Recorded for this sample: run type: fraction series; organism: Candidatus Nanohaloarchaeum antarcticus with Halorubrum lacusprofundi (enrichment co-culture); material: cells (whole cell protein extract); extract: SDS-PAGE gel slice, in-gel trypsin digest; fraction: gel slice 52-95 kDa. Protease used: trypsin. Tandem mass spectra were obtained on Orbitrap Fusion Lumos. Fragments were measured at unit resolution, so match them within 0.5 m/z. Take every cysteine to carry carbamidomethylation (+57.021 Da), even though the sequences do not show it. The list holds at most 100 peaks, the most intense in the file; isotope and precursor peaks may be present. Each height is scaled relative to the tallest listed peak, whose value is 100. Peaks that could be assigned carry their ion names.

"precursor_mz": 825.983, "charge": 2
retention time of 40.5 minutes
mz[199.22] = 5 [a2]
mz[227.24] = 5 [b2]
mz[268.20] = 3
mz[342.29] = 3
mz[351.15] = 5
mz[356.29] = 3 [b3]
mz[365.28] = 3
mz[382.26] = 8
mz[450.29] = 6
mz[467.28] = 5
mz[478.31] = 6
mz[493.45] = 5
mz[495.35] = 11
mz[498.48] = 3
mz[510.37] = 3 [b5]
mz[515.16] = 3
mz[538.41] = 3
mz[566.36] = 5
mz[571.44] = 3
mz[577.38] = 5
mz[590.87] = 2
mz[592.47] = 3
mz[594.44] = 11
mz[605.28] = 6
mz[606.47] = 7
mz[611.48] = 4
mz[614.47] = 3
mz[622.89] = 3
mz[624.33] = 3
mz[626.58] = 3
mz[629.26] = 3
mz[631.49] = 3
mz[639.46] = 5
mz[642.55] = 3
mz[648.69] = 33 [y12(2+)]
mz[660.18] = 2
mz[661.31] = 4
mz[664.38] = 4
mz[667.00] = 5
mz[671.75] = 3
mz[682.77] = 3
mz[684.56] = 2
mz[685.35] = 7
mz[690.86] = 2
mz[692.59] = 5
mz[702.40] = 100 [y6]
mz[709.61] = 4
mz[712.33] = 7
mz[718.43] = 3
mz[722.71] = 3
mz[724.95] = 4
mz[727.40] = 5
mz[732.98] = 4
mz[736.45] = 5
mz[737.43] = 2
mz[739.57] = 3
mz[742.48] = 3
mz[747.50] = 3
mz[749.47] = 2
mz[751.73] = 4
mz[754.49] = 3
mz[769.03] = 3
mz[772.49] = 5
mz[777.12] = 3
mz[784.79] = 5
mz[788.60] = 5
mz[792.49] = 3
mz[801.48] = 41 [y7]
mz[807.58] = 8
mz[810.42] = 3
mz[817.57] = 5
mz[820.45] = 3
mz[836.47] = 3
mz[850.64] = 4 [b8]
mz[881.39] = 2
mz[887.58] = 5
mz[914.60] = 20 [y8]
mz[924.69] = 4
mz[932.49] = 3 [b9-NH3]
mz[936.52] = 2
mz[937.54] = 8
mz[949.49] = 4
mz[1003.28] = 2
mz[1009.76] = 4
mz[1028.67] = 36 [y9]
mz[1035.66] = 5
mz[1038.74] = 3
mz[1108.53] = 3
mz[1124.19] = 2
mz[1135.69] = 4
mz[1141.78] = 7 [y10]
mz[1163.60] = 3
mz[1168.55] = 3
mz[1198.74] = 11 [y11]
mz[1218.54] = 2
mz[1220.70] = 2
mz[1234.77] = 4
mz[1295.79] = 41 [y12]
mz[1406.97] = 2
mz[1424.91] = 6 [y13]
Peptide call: LLEPGLNIVPPFVSR
Confidence: 99%
Calculated mass: 1649.9505 Da | Stretches of unproven order: P10-R15